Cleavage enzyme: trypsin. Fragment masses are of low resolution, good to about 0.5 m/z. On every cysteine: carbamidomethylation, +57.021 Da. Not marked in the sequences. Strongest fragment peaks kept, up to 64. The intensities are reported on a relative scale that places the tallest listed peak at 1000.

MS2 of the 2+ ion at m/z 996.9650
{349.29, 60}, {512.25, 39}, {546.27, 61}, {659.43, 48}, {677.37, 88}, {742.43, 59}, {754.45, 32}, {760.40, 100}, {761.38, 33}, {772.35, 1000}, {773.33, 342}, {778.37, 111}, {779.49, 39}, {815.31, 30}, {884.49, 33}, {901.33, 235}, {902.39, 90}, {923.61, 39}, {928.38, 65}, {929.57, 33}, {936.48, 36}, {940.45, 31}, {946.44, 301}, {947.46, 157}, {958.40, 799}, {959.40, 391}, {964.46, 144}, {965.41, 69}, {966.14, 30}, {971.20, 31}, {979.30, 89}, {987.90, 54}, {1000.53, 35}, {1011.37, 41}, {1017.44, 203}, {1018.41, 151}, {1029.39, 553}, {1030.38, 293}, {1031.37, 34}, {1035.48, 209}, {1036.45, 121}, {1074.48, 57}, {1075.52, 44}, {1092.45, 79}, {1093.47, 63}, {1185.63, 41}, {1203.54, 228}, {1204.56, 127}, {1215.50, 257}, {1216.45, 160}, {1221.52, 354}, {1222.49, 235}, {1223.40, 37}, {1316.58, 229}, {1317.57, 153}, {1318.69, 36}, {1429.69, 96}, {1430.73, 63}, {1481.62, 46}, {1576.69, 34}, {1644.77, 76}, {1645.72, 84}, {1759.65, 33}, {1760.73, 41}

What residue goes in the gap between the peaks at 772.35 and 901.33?
The two peaks differ by 128.98; this matches glutamate (E), residue mass 129.04.

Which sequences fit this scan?
DVTTFLTWAGEPYYDSK (confidence 99%)

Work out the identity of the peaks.
y3 at 349.29 | y4 at 512.25 | y6 at 772.35 | y7 at 901.33 | y8 at 958.40 | y9 at 1029.39 | y10 at 1215.50 | y11 at 1316.58 | y12 at 1429.69 | y13 at 1576.69 | b6 at 677.37 | b7 at 778.37 | b8 at 964.46 | b9 at 1035.48 | b10 at 1092.45 | b11 at 1221.52 | b13 at 1481.62 | b14 at 1644.77 | b15 at 1759.65 | y6-H2O at 754.45 | y7-NH3 at 884.49 | y8-H2O at 940.45 | y9-H2O at 1011.37 | y15-H2O at 1760.73 | b5-H2O at 546.27 | b6-H2O at 659.43 | b7-H2O at 760.40 | b8-H2O at 946.44 | b9-H2O at 1017.44 | b10-H2O at 1074.48 | b11-H2O at 1203.54 | a8 at 936.48 | precursor-H2O²⁺ at 987.90 | y6 isotope at 773.33 | b7 isotope at 779.49 | y7 isotope at 902.39 | b8-H2O isotope at 947.46 | y8 isotope at 959.40 | b8 isotope at 965.41 | b9-H2O isotope at 1018.41 | y9 isotope at 1030.38 | b9 isotope at 1036.45 | b10 isotope at 1093.47 | b11-H2O isotope at 1204.56 | y10 isotope at 1216.45 | b11 isotope at 1222.49 | y11 isotope at 1317.57 | y12 isotope at 1430.73 | b14 isotope at 1645.72